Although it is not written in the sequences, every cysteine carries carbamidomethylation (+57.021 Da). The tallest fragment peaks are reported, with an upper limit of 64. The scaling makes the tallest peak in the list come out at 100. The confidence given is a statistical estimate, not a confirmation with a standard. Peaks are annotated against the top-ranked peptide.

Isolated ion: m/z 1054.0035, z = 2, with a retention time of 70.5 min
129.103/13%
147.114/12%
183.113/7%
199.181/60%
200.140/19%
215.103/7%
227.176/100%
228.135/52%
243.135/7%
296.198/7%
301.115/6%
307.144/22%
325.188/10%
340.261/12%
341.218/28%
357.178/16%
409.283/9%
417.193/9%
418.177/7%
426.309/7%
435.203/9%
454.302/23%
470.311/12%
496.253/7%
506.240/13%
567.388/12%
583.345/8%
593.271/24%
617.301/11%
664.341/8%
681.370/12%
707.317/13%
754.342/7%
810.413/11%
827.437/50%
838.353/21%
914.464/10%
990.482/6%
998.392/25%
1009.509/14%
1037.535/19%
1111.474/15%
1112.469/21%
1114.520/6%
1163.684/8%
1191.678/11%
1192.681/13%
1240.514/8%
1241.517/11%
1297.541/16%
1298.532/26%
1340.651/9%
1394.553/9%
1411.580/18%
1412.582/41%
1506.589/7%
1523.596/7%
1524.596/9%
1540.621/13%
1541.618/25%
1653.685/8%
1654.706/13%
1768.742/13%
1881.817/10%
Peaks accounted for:
* 147.114 = y1
* 307.144 = y2
* 435.203 = y3
* 506.240 = y4
* 593.271 = y5
* 707.317 = y6
* 838.353 = y7
* 998.392 = y8
* 1111.474 = y9
* 1240.514 = y10
* 1297.541 = y11
* 1411.580 = y12
* 1540.621 = y13
* 227.176 = b2
* 340.261 = b3
* 454.302 = b4
* 567.388 = b5
* 129.103 = y1-H2O
* 417.193 = y3-H2O
* 418.177 = y3-NH3
* 1394.553 = y12-NH3
* 1523.596 = y13-NH3
* 199.181 = a2
* 426.309 = a4
* 200.140 = internal-IN-CO
* 228.135 = internal-IN
* 243.135 = internal-LE
* 301.115 = internal-ENG
* 341.218 = internal-IIN
* 357.178 = internal-NLE
* 1241.517 = y10 M+1
* 1524.596 = y13-NH3 M+1
Call: IIINLENGELCMNSAQCK
Match probability: 99%
Modifications: only the fixed ones; Elemental formula: C86H147N25O30S3; Calculated mass: 2105.9908 Da; Mass error: +0.8 ppm; Intensity explained: 59%; Backbone bonds with an ion: 16 of 17; Species: Homo sapiens; Neutral mass: 2105.992 Da

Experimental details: Organism(s): Homo sapiens. Sample details: clinical group: histologically normal; time: fetal; material: gut; extract: basic reversed-phase peptide fractionation; method: basic reversed-phase fractionation, LTQ Orbitrap Elite; fraction: 01. Ion dissociation was performed by HCD.